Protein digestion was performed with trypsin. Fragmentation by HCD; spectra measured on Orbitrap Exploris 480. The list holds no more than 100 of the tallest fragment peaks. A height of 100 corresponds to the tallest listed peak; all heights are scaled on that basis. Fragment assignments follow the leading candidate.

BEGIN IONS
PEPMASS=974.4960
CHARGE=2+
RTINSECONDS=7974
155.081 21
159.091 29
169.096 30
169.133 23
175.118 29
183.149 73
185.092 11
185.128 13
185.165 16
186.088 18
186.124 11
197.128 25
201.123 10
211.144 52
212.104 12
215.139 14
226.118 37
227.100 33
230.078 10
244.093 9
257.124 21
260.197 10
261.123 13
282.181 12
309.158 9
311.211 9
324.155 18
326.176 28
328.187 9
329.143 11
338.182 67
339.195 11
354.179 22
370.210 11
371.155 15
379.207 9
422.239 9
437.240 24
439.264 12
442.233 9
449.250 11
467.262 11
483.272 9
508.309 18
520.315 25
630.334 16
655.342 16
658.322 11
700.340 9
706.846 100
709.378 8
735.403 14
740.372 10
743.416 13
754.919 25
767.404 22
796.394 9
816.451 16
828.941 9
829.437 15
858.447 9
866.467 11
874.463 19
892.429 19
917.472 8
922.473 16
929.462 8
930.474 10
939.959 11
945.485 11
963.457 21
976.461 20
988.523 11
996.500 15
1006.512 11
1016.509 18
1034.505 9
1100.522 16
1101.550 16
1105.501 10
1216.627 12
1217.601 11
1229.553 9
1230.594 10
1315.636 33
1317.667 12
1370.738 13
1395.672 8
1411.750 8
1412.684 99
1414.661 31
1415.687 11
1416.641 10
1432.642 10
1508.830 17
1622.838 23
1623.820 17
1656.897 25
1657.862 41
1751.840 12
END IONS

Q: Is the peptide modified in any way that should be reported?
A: No, there is none to report.

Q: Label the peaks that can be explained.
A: y1 at 175.12, y3 at 379.21, y8 at 976.46, y9 at 1105.50, y11 at 1315.64, y11++ at 658.32, y12 at 1412.68, y12++ at 706.85, y14 at 1622.84, y15 at 1751.84, b2 at 197.13, b3 at 326.18, y12-NH3 at 1395.67, a2 at 169.13, int(PEP) at 324.16, int(PEPL) at 437.24

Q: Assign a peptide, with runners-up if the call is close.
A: VPEPLPPLEGYTFEGFR
P(correct): 0.99
Next best: none

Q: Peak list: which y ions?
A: y1, y3, y8, y9, y11, y12, y14 and y15.